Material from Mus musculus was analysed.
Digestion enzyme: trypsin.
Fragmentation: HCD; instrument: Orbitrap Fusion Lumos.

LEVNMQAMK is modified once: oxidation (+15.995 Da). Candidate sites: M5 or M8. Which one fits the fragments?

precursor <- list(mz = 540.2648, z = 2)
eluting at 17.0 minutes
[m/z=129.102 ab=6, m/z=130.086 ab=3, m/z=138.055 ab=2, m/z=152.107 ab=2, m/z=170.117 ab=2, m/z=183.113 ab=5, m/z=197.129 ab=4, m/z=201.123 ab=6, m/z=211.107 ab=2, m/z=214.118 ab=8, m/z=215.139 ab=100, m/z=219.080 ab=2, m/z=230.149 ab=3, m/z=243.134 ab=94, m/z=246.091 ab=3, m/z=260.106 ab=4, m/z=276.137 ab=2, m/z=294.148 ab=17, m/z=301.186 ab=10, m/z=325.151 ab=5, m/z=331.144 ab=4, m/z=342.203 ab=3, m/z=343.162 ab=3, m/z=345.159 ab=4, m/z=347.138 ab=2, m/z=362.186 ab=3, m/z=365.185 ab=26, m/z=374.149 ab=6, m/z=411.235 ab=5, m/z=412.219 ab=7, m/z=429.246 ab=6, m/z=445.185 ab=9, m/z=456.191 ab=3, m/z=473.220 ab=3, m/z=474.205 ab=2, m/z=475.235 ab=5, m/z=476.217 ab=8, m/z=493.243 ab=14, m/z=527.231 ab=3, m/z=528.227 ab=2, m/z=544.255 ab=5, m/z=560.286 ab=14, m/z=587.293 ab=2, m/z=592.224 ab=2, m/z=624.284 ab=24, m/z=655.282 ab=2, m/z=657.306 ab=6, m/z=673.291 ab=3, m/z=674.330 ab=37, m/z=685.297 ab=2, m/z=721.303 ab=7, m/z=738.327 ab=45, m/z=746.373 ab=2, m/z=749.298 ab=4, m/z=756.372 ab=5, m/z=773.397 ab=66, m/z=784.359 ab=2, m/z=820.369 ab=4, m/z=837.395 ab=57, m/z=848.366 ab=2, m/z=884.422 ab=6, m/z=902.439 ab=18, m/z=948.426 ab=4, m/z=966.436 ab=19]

The assignment to M8 agrees with y2 at 294.148, y3 at 365.185 and y4 at 493.243, while the assignment to M5 does not. The site of modification is M8; the peptide is LEVNMQAM[+15.9949]K.

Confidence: 99%
Labelled peaks:
  129.102 y1-18
  130.086 y1-17
  214.118 int. VN
  215.139 a2
  219.080 int. AM[+15.9949]
  230.149 y2-64
  243.134 b2
  246.091 int. NM
  260.106 int. MQ
  276.137 y2-18
  294.148 y2
  301.186 y3-64
  325.151 int. EVN-18
  331.144 int. MQA
  342.203 b3
  343.162 int. EVN
  345.159 int. VNM
  347.138 int. QAM[+15.9949]
  365.185 y3
  374.149 int. NMQ
  429.246 y4-64
  445.185 int. NMQA
  473.220 int. VNMQ
  474.205 int. EVNM
  475.235 y4-18
  476.217 y4-17
  493.243 y4
  560.286 y5-64
  624.284 y5
  674.330 y6-64
  721.303 y6-17
  738.327 y6
  773.397 y7-64
  820.369 y7-17
  837.395 y7
  902.439 y8-64
  948.426 y8-18
  966.436 y8